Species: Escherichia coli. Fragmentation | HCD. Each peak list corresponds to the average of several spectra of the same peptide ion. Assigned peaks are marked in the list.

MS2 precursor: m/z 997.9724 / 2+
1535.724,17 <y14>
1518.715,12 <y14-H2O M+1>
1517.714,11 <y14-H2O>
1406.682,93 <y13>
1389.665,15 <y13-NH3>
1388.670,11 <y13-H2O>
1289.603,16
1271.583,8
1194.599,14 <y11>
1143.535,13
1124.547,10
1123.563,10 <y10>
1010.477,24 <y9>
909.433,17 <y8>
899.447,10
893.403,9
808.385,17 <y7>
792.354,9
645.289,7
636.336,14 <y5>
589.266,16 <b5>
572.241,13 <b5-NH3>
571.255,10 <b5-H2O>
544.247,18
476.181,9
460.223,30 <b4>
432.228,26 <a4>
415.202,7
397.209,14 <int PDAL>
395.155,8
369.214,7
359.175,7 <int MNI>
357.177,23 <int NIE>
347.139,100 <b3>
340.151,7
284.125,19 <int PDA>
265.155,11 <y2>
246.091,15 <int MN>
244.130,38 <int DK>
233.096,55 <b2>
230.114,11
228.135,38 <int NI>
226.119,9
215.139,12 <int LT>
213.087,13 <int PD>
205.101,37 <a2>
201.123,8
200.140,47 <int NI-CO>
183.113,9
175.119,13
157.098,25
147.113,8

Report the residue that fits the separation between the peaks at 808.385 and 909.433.
It works out to 101.048, which fits threonine (T) (residue mass 101.048).

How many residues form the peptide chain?
It contains 18 residues.

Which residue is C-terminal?
V (valine).

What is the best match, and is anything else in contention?
TMNIEPDALTTGDKNEFV [0.99]